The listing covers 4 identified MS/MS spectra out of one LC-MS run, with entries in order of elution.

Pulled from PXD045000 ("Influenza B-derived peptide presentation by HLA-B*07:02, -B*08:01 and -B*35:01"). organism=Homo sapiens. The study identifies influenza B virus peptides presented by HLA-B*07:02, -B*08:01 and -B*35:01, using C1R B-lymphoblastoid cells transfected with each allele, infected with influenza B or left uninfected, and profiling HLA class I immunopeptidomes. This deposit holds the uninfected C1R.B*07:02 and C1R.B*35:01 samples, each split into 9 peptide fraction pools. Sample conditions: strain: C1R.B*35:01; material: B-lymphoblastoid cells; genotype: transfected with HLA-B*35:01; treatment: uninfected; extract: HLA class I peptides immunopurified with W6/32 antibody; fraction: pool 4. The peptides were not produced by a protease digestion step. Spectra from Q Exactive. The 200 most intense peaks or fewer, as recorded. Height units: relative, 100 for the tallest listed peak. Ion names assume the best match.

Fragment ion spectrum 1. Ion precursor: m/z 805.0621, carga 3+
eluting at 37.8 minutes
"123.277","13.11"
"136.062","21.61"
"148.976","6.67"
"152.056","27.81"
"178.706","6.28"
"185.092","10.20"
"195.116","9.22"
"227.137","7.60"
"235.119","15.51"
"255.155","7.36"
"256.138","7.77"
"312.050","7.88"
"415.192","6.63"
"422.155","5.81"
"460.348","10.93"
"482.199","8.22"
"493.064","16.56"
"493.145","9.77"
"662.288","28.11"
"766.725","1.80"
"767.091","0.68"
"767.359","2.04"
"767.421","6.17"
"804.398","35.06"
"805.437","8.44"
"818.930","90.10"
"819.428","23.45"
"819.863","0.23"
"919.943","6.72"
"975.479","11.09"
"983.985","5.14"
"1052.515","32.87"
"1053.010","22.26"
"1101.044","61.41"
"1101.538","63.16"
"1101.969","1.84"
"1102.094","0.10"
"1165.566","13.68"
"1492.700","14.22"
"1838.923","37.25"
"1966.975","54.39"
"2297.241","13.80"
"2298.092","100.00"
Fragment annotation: y4 415.192; y10 1165.566; y14++ 818.930; y16 1838.923; y16++ 919.943; y17 1966.975; y17++ 983.985; y18++ 1052.515; y19++ 1101.044; b6 662.288; y17-NH3++ 975.479; b13-H2O 1492.700; a2 185.092; internal PH 235.119; y14++ isotope 819.428; y18++ isotope 1053.010; y19++ isotope 1101.538
Call: DPPHQSDTRTIYVANRFPQNG
Chance of being right: 90%
Other possibilities: n/a
Precursor mass error: +3.1 ppm; Explained intensity: 60%; Backbone bonds with an ion: 8 of 20; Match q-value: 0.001; Order not fixed by the main ion series: D1-P2, T8-I11, Y12-F17, P18-G21

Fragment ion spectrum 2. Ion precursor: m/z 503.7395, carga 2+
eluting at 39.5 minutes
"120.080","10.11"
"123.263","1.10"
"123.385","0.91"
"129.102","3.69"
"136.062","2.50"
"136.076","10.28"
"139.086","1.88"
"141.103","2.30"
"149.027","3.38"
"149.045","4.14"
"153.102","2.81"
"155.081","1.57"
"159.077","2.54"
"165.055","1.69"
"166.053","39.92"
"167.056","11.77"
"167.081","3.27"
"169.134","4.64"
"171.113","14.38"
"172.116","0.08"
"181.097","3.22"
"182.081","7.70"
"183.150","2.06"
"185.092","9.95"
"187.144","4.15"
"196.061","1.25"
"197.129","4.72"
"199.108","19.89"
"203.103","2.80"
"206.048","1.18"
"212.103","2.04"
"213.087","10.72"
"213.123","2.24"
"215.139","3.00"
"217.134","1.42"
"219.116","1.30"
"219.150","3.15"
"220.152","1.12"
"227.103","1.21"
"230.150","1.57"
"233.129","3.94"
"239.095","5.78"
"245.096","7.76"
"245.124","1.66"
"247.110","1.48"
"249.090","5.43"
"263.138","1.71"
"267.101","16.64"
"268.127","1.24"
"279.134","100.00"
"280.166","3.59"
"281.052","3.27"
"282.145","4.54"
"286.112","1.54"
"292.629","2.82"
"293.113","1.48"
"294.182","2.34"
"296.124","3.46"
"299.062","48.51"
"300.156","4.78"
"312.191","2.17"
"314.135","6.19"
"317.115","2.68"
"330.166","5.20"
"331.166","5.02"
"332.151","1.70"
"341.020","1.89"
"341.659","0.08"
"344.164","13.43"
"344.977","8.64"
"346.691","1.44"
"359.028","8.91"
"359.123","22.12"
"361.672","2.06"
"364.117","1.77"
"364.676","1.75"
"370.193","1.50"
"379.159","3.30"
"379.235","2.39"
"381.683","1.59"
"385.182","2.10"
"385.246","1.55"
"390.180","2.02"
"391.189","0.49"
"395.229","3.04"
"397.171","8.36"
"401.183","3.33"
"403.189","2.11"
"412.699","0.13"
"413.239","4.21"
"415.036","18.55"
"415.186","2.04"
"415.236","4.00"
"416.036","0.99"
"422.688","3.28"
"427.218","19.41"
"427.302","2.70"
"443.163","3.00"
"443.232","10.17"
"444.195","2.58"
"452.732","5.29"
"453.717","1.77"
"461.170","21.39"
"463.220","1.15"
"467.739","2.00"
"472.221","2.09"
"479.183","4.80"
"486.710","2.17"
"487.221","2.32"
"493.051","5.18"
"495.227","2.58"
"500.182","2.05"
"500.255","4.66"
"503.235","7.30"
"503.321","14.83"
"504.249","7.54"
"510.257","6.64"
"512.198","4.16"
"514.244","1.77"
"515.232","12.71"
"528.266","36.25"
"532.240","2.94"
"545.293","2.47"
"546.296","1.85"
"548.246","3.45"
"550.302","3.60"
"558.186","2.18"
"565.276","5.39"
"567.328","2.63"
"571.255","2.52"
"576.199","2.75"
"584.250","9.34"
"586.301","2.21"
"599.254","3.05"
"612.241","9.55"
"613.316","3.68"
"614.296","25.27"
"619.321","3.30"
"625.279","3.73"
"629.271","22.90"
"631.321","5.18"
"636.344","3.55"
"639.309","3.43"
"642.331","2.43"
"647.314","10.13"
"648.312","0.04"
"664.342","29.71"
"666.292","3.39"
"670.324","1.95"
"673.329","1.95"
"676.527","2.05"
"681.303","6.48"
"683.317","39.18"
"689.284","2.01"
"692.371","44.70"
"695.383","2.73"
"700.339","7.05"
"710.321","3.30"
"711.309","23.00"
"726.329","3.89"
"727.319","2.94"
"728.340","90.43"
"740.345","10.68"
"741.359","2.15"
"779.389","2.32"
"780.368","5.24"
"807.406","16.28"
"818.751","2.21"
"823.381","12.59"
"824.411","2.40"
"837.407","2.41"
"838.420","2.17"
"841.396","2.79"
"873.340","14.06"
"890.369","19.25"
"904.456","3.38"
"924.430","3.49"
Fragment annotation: y1 182.081; y2 279.134; b2 197.129; b3 344.164; b4 443.232; b5 500.255; b6 614.296; b7 728.340; y8-NH3 890.369; b3-CH4SO 280.166; b4-CH4SO 379.235; b6-CH4SO 550.302; b7-CH4SO 664.342; b7-NH3 711.309; a2 169.134; a4 415.236; a6 586.301; precursor-NH3++ 495.227; internal VGNN 385.182; internal PM(+15.99)VG 401.183; internal PM(+15.99)VGN 515.232; internal PM(+15.99)VGNN 629.271; immonium Y 136.076
Call: VPM(+15.99)VGNNPY
Chance of being right: 99%
Other possibilities: n/a
Precursor mass error: +5.4 ppm; Explained intensity: 32%; Backbone bonds with an ion: 7 of 8; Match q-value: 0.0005; Order not fixed by the main ion series: V1-P2
Further peaks fit a co-eluting peptide: TPTLDPDTM(+15.99)/2 at m/z 503.72, with y1 166.053; b2 199.108; y2 267.101; b3 300.156; b4 413.239; y4 479.183; b5 528.266; b7 740.345; b8 841.396

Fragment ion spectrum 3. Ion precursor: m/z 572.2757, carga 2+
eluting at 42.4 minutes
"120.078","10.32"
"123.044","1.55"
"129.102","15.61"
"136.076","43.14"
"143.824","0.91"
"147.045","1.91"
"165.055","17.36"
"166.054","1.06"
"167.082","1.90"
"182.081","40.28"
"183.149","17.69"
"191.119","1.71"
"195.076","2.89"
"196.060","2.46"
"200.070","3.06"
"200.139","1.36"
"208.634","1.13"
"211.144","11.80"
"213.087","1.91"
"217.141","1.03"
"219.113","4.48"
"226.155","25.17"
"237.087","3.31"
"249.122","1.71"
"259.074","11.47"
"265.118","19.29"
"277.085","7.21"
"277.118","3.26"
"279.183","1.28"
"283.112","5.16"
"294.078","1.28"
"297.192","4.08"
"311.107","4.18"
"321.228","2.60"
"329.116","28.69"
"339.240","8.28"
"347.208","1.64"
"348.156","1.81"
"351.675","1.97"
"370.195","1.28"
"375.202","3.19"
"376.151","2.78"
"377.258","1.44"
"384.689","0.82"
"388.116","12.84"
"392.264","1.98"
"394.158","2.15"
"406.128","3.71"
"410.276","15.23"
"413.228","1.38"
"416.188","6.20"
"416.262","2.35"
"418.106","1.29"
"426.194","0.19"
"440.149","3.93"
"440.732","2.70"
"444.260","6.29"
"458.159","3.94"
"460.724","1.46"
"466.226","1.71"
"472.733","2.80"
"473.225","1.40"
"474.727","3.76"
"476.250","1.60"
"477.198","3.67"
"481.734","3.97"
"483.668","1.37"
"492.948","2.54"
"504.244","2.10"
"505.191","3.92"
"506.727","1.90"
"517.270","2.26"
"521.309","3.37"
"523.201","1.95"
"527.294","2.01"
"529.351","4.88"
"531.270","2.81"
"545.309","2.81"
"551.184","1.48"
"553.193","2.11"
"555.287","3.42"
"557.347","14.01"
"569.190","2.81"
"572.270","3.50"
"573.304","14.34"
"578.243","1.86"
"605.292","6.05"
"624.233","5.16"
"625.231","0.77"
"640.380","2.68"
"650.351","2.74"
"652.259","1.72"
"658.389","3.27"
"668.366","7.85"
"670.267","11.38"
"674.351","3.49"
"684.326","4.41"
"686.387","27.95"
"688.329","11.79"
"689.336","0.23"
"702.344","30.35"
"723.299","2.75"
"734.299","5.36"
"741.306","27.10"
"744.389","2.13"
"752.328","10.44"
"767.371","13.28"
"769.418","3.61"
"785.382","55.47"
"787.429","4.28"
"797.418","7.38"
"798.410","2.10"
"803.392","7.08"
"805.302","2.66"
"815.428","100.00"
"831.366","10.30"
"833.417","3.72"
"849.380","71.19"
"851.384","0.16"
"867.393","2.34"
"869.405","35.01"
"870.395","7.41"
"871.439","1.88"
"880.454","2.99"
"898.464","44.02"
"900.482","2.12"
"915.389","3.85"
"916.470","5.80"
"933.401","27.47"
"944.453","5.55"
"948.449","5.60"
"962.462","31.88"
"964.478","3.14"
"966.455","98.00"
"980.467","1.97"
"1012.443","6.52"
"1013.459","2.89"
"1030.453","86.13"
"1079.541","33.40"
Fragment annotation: y1 182.081; y2 329.116; y3 458.159; y6 805.302; y7 933.401; y8 1030.453; b2 211.144; b3 339.240; b4 410.276; b5 557.347; b6 686.387; b7 815.428; b8 962.462; b8++ 481.734; y2-CH4SO 265.118; y2-H2O 311.107; y3-CH4SO 394.158; y3-H2O 440.149; y4-CH4SO 523.201; y4-H2O 569.190; y5-CH4SO 670.267; y6-CH4SO 741.306; y7-CH4SO 869.405; y7-H2O 915.389; y8-CH4SO 966.455; y8-H2O 1012.443; y8-H2O++ 506.727; b3-H2O 321.228; b4-H2O 392.264; b7-H2O 797.418; b7-NH3 798.410; b8-CH4SO 898.464; b8-H2O 944.453; b8-H2O++ 472.733; b8-NH3++ 473.225; a2 183.149; a5 529.351; a6 658.389; a7 787.429; precursor++ 572.270; internal AF-CO 191.119; internal KA 200.139; internal AF 219.113; internal PK 226.155; internal FE-CO 249.122; internal EM(+15.99)-H2O 259.074; internal EM(+15.99) 277.085; internal FE 277.118; internal PKA 297.192; internal KAF 347.208; internal AFE 348.156; internal EEM(+15.99)-H2O 388.116; internal EEM(+15.99) 406.128; internal PKAF 444.260; internal KAFE 476.250; internal AFEE 477.198; internal FEEM(+15.99) 553.193; internal PKAFE 573.304; internal PKAFEE 702.344; immonium Y 136.076
Call: LPKAFEEM(+15.99)Y
Chance of being right: 99%
Other possibilities: n/a
Precursor mass error: +4.4 ppm; Explained intensity: 67%; Backbone bonds with an ion: 8 of 8; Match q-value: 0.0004; Order not fixed by the main ion series: none

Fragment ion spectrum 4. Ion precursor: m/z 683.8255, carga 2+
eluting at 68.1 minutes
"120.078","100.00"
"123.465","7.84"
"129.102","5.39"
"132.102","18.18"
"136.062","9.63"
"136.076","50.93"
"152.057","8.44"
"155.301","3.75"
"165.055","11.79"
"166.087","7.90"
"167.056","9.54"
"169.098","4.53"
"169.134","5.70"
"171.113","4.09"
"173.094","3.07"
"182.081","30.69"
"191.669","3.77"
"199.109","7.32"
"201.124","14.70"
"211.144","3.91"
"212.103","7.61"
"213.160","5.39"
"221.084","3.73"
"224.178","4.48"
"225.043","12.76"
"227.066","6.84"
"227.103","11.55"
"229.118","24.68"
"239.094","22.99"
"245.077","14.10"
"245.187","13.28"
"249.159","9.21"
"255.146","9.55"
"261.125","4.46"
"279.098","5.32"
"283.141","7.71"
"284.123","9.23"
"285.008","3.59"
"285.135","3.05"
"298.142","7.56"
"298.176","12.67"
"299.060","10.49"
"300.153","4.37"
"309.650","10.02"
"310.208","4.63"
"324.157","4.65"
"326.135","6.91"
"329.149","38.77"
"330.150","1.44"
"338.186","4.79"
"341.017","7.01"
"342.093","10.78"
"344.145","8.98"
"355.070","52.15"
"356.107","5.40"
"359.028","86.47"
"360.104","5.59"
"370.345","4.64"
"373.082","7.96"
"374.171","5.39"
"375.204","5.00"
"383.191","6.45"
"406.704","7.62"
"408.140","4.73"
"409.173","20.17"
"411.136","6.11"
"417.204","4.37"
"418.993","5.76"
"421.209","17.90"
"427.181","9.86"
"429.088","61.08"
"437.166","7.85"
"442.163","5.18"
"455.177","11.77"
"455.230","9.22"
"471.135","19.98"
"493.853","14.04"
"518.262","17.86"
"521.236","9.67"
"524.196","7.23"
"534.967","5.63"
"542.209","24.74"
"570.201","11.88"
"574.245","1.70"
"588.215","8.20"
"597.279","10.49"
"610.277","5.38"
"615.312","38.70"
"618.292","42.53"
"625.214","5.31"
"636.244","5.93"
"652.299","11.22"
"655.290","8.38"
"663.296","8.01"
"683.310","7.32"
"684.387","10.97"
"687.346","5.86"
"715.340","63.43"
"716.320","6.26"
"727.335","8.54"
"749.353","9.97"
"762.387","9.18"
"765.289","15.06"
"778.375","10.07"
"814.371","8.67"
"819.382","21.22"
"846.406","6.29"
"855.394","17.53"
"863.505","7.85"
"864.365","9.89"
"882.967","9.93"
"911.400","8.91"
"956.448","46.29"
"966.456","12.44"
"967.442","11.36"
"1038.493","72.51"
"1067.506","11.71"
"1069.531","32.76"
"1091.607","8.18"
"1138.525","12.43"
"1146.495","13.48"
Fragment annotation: y1 182.081; y2 329.149; y5 652.299; y6 749.353; y7 846.406; b2 261.125; b4 521.236; b5 618.292; b6 715.340; b9 1038.493; a6 687.346; internal PPE 324.157; internal PEF 374.171; internal PPPE 421.209; internal PYPP 455.230; internal PPPPE 518.262; internal PPPPPE 615.312; immonium F 120.078; immonium Y 136.076; y2 isotope 330.150
Call: YPYPPPPPEFY
Chance of being right: 99%
Other possibilities: n/a
Precursor mass error: +6.1 ppm; Explained intensity: 32%; Backbone bonds with an ion: 6 of 10; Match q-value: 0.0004; Order not fixed by the main ion series: Y1-P2, Y3-P4, P7-E9